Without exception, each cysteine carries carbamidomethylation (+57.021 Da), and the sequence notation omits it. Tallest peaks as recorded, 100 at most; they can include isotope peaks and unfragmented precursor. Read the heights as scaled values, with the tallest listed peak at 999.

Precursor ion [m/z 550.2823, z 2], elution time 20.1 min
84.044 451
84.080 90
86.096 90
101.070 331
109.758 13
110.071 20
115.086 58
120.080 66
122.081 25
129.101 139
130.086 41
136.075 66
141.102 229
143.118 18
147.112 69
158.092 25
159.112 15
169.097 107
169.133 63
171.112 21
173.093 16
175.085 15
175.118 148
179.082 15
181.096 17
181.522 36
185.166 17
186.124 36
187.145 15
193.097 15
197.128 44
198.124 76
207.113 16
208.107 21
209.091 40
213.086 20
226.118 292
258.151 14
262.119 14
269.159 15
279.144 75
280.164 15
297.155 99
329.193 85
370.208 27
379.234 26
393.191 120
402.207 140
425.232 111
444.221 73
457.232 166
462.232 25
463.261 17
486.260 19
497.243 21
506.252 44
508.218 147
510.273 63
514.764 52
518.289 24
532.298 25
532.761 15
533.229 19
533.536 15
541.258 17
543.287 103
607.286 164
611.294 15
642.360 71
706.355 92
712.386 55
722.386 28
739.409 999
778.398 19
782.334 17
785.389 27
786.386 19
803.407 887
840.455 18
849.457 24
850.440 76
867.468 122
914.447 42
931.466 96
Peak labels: 175.118 -> y1+ | 393.191 -> y3+ | 508.218 -> y4+ | 607.286 -> y5+ | 706.355 -> y6+ | 803.407 -> y7+ | 402.207 -> y7++ | 931.466 -> y8+ | 514.764 -> y9++ | 169.097 -> b2+ | 297.155 -> b3+ | 158.092 -> y1-NH3+ | 329.193 -> y3-CH4SO+ | 444.221 -> y4-CH4SO+ | 543.287 -> y5-CH4SO+ | 642.360 -> y6-CH4SO+ | 739.409 -> y7-CH4SO+ | 785.389 -> y7-H2O+ | 370.208 -> y7-CH4SO++ | 867.468 -> y8-CH4SO+ | 914.447 -> y8-NH3+ | 457.232 -> y8-H2O++ | 506.252 -> y9-NH3++ | 279.144 -> b3-H2O+ | 141.102 -> a2+ | 269.159 -> a3+ | 84.044 -> Imm-Q-NH3 | 101.070 -> Imm-Q | 786.386 -> y7-H2O+ isotope
Best hit: APQPVVDAM(+15.99)R [confident]
PTMs: oxidation on M9; Molecular formula: C46H78N14O15S; Monoisotopic mass: 1098.5492 Da; Precursor error: +0.8 ppm; Explained intensity: 69%; Bond coverage: 8 of 9; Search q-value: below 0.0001; Protein match: Uncharacterized protein (KIW84_050327, A0A9D5ABX6); Residues whose order the peaks leave open: A8-M9

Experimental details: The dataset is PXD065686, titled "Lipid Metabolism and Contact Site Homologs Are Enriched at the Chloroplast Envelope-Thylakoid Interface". The sample derives from Lathyrus oleraceus. Conditions of this sample: material: chloroplast membrane fraction; extract: sucrose gradient membrane fraction, in-gel tryptic digest. Digestion enzyme: trypsin. Mass spectrometer used: Orbitrap Eclipse.